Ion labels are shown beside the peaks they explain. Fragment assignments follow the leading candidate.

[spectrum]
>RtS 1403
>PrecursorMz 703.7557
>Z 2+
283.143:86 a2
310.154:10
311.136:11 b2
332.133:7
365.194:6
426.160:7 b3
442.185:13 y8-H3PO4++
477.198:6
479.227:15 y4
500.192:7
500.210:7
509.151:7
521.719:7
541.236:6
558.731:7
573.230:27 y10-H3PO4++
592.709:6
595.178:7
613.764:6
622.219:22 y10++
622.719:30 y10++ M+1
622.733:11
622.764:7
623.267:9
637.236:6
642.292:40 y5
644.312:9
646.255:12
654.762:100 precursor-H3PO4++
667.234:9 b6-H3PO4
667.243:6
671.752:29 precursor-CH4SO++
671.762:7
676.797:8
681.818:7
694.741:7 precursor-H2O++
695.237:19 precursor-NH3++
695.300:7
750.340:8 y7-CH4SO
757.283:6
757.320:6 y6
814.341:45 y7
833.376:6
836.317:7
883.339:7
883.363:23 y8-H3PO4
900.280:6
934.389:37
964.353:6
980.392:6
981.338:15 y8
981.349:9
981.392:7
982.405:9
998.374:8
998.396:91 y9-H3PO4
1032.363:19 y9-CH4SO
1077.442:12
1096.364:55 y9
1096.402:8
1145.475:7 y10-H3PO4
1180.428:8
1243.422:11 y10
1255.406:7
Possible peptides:
1. YFDS(ph)GDYNM(ox)AK | 0.99
Modified residues: phosphorylation on S4 and oxidation on M9 | Formula: C58H80N13O24PS | Explained intensity: 68%

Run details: Sample from Homo sapiens. Experimental condition: strain: HEK293T; material: cell lysate; extract: TiO2 phosphopeptide enrichment. The protease used was trypsin.